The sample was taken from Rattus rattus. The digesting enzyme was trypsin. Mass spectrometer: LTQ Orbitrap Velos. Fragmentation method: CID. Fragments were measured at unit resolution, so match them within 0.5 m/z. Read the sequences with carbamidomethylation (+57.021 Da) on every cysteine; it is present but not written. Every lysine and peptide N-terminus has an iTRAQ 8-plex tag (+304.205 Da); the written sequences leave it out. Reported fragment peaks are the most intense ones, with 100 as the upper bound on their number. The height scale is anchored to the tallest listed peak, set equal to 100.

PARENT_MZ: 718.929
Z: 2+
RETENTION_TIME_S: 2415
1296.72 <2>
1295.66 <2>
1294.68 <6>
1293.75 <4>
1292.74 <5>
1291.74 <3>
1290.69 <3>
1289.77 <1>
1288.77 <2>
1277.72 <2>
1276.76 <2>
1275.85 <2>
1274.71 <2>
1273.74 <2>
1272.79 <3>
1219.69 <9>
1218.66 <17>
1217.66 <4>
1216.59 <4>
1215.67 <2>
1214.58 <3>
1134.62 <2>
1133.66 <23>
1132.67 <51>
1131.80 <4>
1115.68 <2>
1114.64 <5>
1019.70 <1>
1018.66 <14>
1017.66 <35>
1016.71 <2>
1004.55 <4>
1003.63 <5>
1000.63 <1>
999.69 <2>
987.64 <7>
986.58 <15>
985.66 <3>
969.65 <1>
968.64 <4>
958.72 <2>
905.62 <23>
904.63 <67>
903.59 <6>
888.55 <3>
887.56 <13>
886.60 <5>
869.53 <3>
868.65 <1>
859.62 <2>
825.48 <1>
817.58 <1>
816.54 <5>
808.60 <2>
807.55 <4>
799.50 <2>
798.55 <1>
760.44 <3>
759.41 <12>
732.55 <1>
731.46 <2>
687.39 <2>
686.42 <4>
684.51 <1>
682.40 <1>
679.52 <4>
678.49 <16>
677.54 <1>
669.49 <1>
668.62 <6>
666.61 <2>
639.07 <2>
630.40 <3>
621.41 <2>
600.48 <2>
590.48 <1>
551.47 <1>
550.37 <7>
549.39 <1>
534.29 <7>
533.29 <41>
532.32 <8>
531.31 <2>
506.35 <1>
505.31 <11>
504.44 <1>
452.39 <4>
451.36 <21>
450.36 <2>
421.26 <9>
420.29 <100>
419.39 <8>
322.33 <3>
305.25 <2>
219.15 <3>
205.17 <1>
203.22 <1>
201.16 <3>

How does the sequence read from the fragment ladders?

Precursor (2+) at m/z 718.929: neutral mass 1435.843 Da.

Start at 19.018 (water plus a proton) and follow the y series from the C-terminus:
y1 451.36: +432.34 = K(+304.21)
y2 550.37: +99.01 = V
y3 621.41: +71.04 = A
y4 678.49: +57.08 = G
y5 807.55: +129.06 = E
y6 904.63: +97.08 = P
y7 1017.66: +113.03 = L/I
From the final y ion to the full peptide (MH+): 419.19 = D with the terminal +304.21

b series, N-terminal residue first, counted from a proton (1.007):
b1 420.29: +419.28 = D with the terminal +304.21
b2 533.29: +113.00 = L/I
b3 630.40: +97.11 = P
b4 759.41: +129.01 = E
b5 816.54: +57.13 = G
b6 887.56: +71.02 = A
b7 986.58: +99.02 = V
What is left from the last b ion to MH+ less water: 432.26 = K(+304.21)

This spectrum was matched to DLPEGAVK, which has a computed mass of 1435.850 Da. The masses do not tell L from I, so that choice is not read from the ladders.

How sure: 0.99
Interpreted peaks:
| m/z | ion |
|---|---|
| 420.29 | b1 |
| 421.26 | b1 isotope |
| 451.36 | y1 |
| 452.39 | y1 isotope |
| 505.31 | a2 |
| 532.32 | y2-H2O |
| 533.29 | b2 |
| 534.29 | b2 isotope |
| 550.37 | y2 |
| 551.47 | y2 isotope |
| 621.41 | y3 |
| 630.40 | b3 |
| 678.49 | y4 |
| 679.52 | y4 isotope |
| 759.41 | b4 |
| 760.44 | b4 isotope |
| 807.55 | y5 |
| 808.60 | y5 isotope |
| 816.54 | b5 |
| 817.58 | b5 isotope |
| 869.53 | b6-H2O |
| 886.60 | y6-H2O |
| 887.56 | b6 |
| 888.55 | b6 isotope |
| 904.63 | y6 |
| 905.62 | y6 isotope |
| 968.64 | b7-H2O |
| 969.65 | b7-H2O isotope |
| 986.58 | b7 |
| 987.64 | b7 isotope |
| 1017.66 | y7 |
| 1018.66 | y7 isotope |